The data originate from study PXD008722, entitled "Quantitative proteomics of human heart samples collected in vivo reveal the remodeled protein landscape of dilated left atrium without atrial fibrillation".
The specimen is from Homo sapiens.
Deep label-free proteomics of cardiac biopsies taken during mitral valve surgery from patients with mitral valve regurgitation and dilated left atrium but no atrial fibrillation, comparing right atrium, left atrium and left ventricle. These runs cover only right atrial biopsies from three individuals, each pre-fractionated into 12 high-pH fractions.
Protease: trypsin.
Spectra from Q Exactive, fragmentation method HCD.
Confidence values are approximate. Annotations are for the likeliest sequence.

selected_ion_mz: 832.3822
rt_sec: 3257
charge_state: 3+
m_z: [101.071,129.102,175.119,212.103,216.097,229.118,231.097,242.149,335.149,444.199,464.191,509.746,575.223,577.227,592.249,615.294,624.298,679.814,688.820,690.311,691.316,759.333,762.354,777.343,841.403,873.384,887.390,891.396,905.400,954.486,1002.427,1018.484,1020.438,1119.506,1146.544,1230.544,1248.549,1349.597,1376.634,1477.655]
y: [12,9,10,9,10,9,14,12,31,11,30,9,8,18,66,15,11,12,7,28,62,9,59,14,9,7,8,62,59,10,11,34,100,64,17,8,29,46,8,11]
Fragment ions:
175.12: y1
335.15: y2
464.19: y3
592.25: y4
691.32: y5
762.35: y6
891.40: y7
1020.44: y8
1119.51: y9
1248.55: y10
1349.60: y11
1477.66: y12
577.23: b5
690.31: b6
777.34: b7
905.40: b8
1018.48: b9
509.75: b9++
1146.54: b10
624.30: b11++
1376.63: b12
688.82: b12++
575.22: y4-NH3
873.38: y7-H2O
1002.43: y8-H2O
759.33: b7-H2O
841.40: b8-CH4SO
887.39: b8-H2O
954.49: b9-CH4SO
615.29: b11-H2O++
679.81: b12-H2O++
216.10: int(SQ)
229.12: int(DL)
231.10: int(TE)
242.15: int(QL)
101.07: Q immonium
Assignment: KM(+15.99)DADLSQLQTEVEEAVQEC(+57.02)R
How sure: 0.99
Elemental formula: C100H167N29O41S2
Calculated monoisotopic mass: 2494.1316 Da
Precursor error: -2.7 ppm
Matched intensity: 96%
Cleavages seen: 16 of 20
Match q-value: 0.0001
Protein match: Myosin-7 (MYH7, P12883)
Precursor neutral mass: 2494.125 Da
Stretches of unproven order: K1-D5